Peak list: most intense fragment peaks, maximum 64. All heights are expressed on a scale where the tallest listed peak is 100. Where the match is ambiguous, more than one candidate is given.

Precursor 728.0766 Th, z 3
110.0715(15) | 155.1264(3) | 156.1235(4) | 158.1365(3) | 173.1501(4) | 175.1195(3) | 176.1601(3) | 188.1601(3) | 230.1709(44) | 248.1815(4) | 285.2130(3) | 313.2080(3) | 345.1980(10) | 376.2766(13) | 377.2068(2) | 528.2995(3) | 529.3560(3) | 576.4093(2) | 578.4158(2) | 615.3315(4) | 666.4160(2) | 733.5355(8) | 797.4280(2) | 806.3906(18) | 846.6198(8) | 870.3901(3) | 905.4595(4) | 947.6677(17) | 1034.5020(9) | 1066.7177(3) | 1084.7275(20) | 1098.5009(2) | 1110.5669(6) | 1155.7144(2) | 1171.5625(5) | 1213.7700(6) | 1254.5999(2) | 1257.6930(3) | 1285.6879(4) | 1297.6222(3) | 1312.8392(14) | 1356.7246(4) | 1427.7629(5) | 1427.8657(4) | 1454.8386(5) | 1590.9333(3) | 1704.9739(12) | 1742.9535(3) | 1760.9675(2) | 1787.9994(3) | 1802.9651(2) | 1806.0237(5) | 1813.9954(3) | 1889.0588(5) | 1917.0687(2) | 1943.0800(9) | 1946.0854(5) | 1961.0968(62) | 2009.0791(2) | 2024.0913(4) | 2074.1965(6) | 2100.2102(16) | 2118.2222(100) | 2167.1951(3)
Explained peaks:
110.0715,imm H
230.1709,tag ion
376.2766,y1
377.2068,b1
528.2995,b3-64
733.5355,y2
806.3906,b5-64
846.6198,y3
870.3901,b5
905.4595,b6-64
947.6677,y4
1034.5020,b7-64
1066.7177,y5-18
1084.7275,y5
1098.5009,b7
1171.5625,b8-64
1213.7700,y6
1312.8392,y7
1427.8657,y8
1590.9333,y9
1704.9739,y10
1742.9535,b11-64
1787.9994,y11-18
1806.0237,y11
ID: [TMT6plex]-M[Oxidation]TNYDVEHTIK[TMT6plex]K[TMT6plex]
Assignment confidence: high, 99%
Mods: a TMT 6/10/11-plex tag on the N-terminus, oxidation on M1, a TMT 6/10/11-plex tag on K11 and a TMT 6/10/11-plex tag on K12
Matched intensity: 41%
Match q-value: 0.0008
From protein: Annexin A6 (ANXA6, P08133)
Protein positions: 569-580
Organism: Homo sapiens
Neutral mass: 2181.208 Da
Stretches of unproven order: none

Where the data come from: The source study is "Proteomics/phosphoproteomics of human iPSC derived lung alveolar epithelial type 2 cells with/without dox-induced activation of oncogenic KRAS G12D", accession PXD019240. Taxonomy: Homo sapiens. The sample: strain: iPSC line with NKX2-1 GFP and SFTPC tdTomato reporters; material: iPSC-derived alveolar epithelial type 2 cells; genotype: doxycycline-inducible KRAS G12D in AAVS1; extract: whole proteome; tmt mix: doxycycline vs vehicle. Digestion was done with trypsin. MS/MS acquired on Q Exactive HF-X. These are deconvoluted peaks, so an ion of higher charge, the precursor included, can appear at its 1+ m/z.